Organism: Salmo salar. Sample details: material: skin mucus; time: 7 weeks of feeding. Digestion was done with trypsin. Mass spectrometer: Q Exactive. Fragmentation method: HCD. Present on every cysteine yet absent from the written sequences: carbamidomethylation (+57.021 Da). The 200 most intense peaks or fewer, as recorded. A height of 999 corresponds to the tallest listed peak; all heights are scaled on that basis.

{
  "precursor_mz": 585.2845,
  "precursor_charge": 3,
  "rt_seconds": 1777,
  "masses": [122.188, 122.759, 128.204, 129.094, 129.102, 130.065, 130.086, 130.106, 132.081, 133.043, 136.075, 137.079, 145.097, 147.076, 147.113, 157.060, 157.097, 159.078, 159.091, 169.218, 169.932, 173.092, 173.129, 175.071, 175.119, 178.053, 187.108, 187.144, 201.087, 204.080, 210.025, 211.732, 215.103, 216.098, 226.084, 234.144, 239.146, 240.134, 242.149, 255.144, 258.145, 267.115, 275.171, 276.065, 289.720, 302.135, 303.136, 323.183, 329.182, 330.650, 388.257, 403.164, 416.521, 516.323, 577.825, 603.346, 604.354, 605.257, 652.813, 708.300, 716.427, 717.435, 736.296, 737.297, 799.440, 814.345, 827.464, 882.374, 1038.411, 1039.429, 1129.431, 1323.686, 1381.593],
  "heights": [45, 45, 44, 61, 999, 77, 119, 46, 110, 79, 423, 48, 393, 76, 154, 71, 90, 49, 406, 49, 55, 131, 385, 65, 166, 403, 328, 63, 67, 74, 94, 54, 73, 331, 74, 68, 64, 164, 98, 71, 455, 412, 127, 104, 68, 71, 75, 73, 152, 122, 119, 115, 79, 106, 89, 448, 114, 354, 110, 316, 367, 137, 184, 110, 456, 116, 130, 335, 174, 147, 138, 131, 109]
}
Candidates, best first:
1) MRMEGMSSQLSQLQK [99%]
Mods: none; Precursor mass error: -0.2 ppm; Share of listed intensity explained: 39%; Source protein: Lamin-A (LOC106580679, A0ABM3DJN5); Precursor neutral mass: 1752.832 Da; Residues whose order the peaks leave open: M1-G5, S7-Q9
Labelled peaks:
129.102,y1-H2O
258.145,y2-NH3
603.346,y5
716.427,y6
605.257,b5
708.300,a6
736.296,b6
1038.411,b9
147.113,y1
329.182,int. SQL
717.435,y6+i
827.464,y7-NH3
275.171,y2
388.257,y3
130.086,y1-NH3
403.164,b7-H2O^2
604.354,y5+i
737.297,b6+i
516.323,y4
303.136,b5^2
130.106,y1-H2O+i